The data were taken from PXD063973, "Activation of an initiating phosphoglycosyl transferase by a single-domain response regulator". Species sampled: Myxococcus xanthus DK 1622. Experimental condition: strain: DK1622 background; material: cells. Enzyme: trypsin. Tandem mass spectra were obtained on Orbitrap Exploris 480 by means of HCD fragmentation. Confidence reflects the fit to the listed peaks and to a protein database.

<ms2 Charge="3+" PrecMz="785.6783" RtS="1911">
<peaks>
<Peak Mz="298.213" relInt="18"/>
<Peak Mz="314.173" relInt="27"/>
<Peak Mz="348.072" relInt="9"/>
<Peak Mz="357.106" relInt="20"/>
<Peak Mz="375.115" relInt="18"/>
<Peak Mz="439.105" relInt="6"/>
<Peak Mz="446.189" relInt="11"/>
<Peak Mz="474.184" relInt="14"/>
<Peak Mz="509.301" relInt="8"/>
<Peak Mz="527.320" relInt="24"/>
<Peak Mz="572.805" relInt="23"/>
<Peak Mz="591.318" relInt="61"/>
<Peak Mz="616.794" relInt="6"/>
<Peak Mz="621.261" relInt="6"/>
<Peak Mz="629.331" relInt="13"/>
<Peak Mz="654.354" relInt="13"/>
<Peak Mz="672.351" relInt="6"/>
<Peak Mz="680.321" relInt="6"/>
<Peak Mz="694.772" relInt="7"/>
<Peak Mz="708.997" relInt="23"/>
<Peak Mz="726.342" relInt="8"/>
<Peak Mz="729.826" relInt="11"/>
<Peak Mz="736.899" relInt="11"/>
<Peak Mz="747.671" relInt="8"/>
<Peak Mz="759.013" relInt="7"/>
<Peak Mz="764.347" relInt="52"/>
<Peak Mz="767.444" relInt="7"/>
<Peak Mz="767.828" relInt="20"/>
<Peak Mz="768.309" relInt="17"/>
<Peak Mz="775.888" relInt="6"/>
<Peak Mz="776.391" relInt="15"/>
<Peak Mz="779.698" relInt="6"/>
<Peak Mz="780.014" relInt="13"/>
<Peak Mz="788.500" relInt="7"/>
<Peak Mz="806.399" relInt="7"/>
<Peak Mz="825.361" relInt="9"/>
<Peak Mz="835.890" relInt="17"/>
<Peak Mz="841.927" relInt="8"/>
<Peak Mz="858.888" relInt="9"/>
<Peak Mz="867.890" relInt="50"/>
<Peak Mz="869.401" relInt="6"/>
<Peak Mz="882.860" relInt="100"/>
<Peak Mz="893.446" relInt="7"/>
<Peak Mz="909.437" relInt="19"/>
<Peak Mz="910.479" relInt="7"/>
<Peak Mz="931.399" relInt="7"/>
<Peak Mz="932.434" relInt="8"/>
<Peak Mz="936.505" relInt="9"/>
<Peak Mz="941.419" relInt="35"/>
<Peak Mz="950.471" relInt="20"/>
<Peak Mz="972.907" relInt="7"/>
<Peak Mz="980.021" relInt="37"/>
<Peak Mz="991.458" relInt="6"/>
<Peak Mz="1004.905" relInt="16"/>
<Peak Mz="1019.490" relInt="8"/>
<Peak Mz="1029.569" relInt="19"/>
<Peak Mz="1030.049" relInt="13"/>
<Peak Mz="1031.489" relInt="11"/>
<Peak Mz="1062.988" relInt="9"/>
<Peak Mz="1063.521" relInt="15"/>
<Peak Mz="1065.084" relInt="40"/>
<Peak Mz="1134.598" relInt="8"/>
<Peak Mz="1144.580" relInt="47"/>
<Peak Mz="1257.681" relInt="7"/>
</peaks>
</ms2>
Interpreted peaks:
mz,ion
357.106,b4-18
375.115,b4
446.189,a5
474.184,b5
527.320,y5-64
591.318,y5
621.261,b6
708.997,y19^3+
764.347,parent-64^3+
780.014,parent-17^3+
835.890,y15-64^2+
858.888,y15-18^2+
867.890,y15^2+
932.434,y16-18^2+
941.419,y16^2+
1019.490,y18^2+
1062.988,y19^2+
Candidates, best first: {"DDSGVFPGYTVPNVYDPM(+15.99)ISK with a potassium ion in place of a proton (+37.956 Da) (unlocalised)": 0.40}